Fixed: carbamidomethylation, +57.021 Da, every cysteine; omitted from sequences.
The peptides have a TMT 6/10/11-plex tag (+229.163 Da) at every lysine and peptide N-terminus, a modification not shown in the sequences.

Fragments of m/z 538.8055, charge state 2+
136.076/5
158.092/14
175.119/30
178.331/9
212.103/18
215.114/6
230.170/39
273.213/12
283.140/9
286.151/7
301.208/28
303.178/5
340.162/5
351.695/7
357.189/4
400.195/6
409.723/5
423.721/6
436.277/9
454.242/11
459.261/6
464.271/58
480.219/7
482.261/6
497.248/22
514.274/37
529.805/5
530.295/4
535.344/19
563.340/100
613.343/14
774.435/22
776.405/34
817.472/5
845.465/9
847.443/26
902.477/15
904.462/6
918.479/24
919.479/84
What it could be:
  AYVPNAGR, 0.99
Modifications: only the fixed ones
Chemical formula: C45[13C]4H78N13[15N]O13
Error: -1.2 ppm
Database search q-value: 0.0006
Specificity: one end was not made by the enzyme
Order taken from the database: P4-N5
Fragment matches: 563.340 [b(3)+] | 464.271 [b(2)+] | 230.170 [cleaved tag] | 514.274 [y(5)+] | 776.405 [y(7)+] | 175.119 [y(1)+] | 301.208 [b(1)+] | 774.435 [b(5)+] | 497.248 [y(5)-NH3+] | 535.344 [a(3)+] | 212.103 [int. PN] | 613.343 [y(6)+] | 158.092 [y(1)-NH3+] | 273.213 [a(1)+] | 845.465 [b(6)+] | 283.140 [int. PNA] | 436.277 [a(2)+] | 286.151 [y(3)-NH3+] | 400.195 [y(4)-NH3+] | 215.114 [y(2)-NH3+] | 529.805 [prec-H2O++] | 136.076 [imm(Y)] | 303.178 [y(3)+] | 817.472 [a(6)+] | 340.162 [int. PNAG] | 530.295 [prec-NH3++]

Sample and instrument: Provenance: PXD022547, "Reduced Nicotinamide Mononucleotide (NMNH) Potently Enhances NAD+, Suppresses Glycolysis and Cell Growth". Sampled organism(s): Homo sapiens. Recorded for this sample: material: cultured cells. Cleavage enzyme: trypsin. Instrument and fragmentation method: Orbitrap Fusion Lumos, HCD.